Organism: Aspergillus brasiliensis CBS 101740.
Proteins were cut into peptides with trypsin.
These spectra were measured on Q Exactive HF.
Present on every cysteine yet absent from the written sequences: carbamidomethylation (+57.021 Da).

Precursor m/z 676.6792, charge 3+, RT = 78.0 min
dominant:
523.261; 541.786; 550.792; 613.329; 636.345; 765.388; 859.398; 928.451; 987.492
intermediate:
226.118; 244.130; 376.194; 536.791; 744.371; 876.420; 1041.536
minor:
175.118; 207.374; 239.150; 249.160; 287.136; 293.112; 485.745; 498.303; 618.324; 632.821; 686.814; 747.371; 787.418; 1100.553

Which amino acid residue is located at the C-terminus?
Arginine, written R.

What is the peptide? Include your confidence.
VRLEDMDKLYELFSNR 0.99

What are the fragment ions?
175.118 = y1, 239.150 = b2-NH3, 244.130 = DK internal, 293.112 = YE internal, 376.194 = y3, 498.303 = b4, 523.261 = y4, 541.786 = b9-H2O++, 550.792 = b9++, 613.329 = b5, 636.345 = y5, 744.371 = b6, 747.371 = y6-H2O, 765.388 = y6, 859.398 = b7, 928.451 = y7, 987.492 = b8, 1041.536 = y8

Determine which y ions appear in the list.
y1, y3, y4, y5, y6, y7 and y8.